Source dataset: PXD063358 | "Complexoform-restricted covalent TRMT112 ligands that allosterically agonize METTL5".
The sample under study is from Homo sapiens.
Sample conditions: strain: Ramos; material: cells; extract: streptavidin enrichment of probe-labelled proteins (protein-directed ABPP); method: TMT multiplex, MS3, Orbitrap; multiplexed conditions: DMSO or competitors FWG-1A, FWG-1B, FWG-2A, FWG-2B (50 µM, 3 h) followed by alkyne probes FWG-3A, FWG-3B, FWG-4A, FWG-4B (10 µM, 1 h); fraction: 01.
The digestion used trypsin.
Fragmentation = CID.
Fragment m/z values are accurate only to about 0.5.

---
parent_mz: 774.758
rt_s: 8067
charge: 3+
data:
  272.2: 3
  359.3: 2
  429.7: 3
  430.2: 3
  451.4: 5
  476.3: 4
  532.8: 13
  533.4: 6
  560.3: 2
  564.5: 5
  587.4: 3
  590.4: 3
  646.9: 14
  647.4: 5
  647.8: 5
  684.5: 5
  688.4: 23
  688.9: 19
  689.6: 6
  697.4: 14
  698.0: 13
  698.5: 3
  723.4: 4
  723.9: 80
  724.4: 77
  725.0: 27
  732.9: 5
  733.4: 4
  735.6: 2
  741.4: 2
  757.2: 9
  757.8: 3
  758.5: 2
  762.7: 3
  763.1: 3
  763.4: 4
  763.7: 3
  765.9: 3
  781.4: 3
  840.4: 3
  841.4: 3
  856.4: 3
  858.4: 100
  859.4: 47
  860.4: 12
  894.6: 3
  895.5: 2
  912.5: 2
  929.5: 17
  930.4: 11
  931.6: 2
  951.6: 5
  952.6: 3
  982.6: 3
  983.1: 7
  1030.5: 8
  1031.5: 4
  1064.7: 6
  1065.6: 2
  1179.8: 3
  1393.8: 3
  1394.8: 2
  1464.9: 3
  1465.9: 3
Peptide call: (+304.21)-LYSLLGIDLTAPSNNSSPR [very high, 99%]
Explained intensity: 58%
Cleavages seen: 10 of 18
Protein's organism: Homo sapiens
Matched peaks:
- y_2, 272.2
- y_3, 359.3
- y_5, 560.3
- y_8, 858.4
- y_8++, 429.7
- y_9, 929.5
- y_10, 1030.5
- b_5, 894.6
- b_6, 951.6
- b_7, 1064.7
- b_7++, 532.8
- b_8, 1179.8
- b_9++, 646.9
- b_10, 1393.8
- b_10++, 697.4
- b_11, 1464.9
- b_16++, 982.6
- y_8-H2O, 840.4
- b_10-H2O++, 688.4
- b_11-H2O++, 723.9
- y_8 iso1, 859.4
- b_5 iso1, 895.5
- y_9 iso1, 930.4
- b_6 iso1, 952.6
- y_10 iso1, 1031.5
- b_10 iso1, 1394.8
- b_11 iso1, 1465.9